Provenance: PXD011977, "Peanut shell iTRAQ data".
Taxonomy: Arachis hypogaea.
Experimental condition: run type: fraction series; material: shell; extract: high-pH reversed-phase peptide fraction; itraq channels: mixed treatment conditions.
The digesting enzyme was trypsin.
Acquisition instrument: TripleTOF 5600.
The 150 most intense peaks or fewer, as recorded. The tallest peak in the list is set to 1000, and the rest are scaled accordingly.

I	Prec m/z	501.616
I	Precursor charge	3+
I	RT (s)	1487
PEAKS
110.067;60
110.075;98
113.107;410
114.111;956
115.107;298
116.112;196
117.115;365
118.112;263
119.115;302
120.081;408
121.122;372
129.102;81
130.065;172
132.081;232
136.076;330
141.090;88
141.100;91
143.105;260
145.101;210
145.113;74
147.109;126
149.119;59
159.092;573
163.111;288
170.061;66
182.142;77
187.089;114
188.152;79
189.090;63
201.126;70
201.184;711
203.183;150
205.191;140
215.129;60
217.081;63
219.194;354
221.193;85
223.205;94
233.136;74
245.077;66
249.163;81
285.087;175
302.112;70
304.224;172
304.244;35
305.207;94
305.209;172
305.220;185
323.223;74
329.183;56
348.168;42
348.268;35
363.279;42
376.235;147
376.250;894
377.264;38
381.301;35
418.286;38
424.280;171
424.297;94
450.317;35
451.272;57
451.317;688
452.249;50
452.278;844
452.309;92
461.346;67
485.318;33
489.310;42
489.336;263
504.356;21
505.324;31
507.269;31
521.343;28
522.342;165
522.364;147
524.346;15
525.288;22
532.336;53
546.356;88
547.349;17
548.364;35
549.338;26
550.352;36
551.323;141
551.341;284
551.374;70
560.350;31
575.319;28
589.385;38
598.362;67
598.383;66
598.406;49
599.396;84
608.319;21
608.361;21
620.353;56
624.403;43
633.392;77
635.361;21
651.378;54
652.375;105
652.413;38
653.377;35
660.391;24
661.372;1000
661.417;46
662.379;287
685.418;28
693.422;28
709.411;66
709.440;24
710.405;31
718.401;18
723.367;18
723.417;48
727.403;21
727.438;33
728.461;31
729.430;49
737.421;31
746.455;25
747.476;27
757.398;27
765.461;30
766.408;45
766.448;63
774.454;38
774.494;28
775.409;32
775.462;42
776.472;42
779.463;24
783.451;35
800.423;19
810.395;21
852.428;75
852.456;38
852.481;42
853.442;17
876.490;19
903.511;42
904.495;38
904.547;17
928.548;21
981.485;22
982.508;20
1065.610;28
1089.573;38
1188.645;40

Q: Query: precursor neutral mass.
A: 1501.826 Da, i.e. (m/z − 1.00728) × 3.

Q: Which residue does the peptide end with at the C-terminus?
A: It is lysine (K).

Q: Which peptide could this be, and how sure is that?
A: [iTRAQ8plex]-FVWDEAK[iTRAQ8plex]
Estimated confidence: very high, 99%
Competing matches: none close

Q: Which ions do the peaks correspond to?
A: {"114.111": "reporter", "452.278": "b1", "451.317": "y1", "159.092": "imm W", "113.107": "reporter", "121.122": "reporter", "117.115": "reporter", "119.115": "reporter", "115.107": "reporter", "551.341": "b2", "118.112": "reporter", "116.112": "reporter", "305.209": "whole tag", "424.280": "a1", "522.364": "y2", "633.392": "y3-H2O", "709.411": "a3", "651.378": "y3", "766.408": "y4", "852.456": "b4", "710.405": "a3 isotope", "737.421": "b3", "505.324": "y2-NH3", "981.485": "b5"}

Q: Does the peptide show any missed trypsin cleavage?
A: Missed sites: 0.

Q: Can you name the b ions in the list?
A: b1, b2, b3, b4 and b5.

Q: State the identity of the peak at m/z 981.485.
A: You are looking at b5 at m/z 981.485, which corresponds to the first 5 residues (FVWDE), charge 1+.

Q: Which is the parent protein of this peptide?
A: V-type proton ATPase subunit C (Ahy_B06g084560, A0A444YS81), residues 105 to 111 (not unique: other genes encoding it, 1).